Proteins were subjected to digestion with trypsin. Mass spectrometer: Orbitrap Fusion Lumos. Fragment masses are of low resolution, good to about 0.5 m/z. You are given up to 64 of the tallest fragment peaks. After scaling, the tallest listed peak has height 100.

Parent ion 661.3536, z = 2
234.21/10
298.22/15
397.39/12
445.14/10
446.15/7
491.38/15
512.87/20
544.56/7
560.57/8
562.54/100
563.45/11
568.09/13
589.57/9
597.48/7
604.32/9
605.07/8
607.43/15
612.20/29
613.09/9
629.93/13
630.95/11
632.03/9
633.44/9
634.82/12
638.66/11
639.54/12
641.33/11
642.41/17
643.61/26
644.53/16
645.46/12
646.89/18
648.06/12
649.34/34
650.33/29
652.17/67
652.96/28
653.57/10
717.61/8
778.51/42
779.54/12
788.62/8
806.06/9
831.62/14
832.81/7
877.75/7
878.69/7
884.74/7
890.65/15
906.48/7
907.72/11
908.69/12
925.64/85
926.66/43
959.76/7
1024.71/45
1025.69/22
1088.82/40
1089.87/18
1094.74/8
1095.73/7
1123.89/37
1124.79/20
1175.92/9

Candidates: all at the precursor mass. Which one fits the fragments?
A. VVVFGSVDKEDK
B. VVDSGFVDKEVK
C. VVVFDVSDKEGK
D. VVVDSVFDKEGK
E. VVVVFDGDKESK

The answer is E. Matching b and y ions: 10 for A, 6 for B, 10 for C, 7 for D and 16 for E.

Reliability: secure
Matched peaks: 234.21 = y2; 491.38 = y4; 778.51 = y7; 925.64 = y8; 1024.71 = y9; 512.87 = y9^2; 1123.89 = y10; 562.54 = y10^2; 612.20 = y11^2; 298.22 = b3; 397.39 = b4; 544.56 = b5; 831.62 = b8; 959.76 = b9; 1088.82 = b10; 1175.92 = b11; 652.17 = precursor-H2O^2; 779.54 = y7 isotope; 832.81 = b8 isotope; 926.66 = y8 isotope; 1025.69 = y9 isotope; 1089.87 = b10 isotope; 1124.79 = y10 isotope